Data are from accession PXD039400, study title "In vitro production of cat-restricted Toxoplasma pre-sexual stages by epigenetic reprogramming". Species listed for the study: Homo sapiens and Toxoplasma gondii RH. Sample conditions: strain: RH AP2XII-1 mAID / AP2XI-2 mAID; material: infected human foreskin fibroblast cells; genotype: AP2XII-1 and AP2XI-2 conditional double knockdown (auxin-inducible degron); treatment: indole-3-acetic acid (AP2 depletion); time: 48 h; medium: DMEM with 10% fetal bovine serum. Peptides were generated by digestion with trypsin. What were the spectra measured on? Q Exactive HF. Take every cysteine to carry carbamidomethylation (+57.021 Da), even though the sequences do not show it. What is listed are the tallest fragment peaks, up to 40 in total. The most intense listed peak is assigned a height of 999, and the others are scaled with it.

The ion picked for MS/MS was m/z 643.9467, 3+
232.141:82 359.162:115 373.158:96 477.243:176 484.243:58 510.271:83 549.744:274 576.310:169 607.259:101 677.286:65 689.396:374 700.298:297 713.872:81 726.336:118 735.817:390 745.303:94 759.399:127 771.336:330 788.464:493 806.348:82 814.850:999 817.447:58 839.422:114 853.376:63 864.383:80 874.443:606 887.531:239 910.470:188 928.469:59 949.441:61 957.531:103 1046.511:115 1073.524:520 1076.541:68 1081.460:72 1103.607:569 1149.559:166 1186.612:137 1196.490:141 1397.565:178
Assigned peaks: y2 (232.141); y9(2+) (549.744); y10(2+) (607.259); y11(2+) (700.298); y12(2+) (735.817); y13(2+) (771.336); y14(2+) (814.850); y15(2+) (864.383); y9-NH3 (1081.460); y10-NH3 (1196.490)
Proposed peptide: DSVSAAWDTYDTDRDGR 99%
PTMs: none; Elemental formula: C79H116N24O33; Mass error: +2.4 ppm; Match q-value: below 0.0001; From protein: Reticulocalbin-3 (RCN3, Q96D15); Location: 116-132; Precursor neutral mass: 1928.818 Da; Order not shown by the fragments: D1-S2, T9-D15, G16-R17
Likely interfering peptide: HEM[Oxidation]PPHIYAITDTAYR/3 at m/z 644.31, with y4 (510.271); y7 (839.422); y8 (910.470); y9 (1073.524); y10 (1186.612)